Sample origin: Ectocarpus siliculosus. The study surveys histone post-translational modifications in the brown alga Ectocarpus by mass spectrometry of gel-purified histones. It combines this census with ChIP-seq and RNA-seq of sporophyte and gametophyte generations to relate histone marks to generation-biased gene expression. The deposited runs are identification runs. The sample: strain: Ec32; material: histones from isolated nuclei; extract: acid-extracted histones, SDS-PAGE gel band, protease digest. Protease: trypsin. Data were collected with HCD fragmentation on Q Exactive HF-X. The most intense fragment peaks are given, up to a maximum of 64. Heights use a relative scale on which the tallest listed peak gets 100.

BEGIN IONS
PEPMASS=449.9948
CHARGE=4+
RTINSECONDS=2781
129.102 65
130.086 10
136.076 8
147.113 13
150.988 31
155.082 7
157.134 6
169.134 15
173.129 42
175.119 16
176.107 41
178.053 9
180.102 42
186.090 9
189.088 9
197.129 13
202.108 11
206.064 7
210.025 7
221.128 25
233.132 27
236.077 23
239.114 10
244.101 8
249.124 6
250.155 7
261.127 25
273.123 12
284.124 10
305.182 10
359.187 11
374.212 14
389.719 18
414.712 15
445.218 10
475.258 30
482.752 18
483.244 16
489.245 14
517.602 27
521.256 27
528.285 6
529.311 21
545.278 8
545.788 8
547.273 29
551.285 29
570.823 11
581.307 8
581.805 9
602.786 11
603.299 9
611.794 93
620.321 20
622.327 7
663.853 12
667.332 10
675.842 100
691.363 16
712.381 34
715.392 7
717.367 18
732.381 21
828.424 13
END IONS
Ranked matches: {"LM(ox)LPGELAKHAVSEGTK": 0.99}
Calculated mass: 1795.9502 Da
Explained intensity: 31%
Cleavages seen: 11 of 16
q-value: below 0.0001
Source protein: Histone H2B (Esi_0037_0094, D7FWI8)
Residues: 92-108
Species: Ectocarpus siliculosus
Order not shown by the fragments: L1-M2, L7-K9, S13-E14, G15-T16
Peak annotations: 129.102: y1-H2O+, 130.086: y1-NH3+, 147.113: y1+, 197.129: b2-CH4SO+, 233.132: a2+, 261.127: b2+, 284.124: PGE internal, 305.182: y3+, 374.212: b3+, 414.712: y8++, 475.258: y14+++, 521.256: y5+, 528.285: b5+, 570.823: y11++, 603.299: y6-NH3+, 620.321: y6+, 663.853: y13++, 691.363: y7+, 712.381: y14++, 828.424: y8+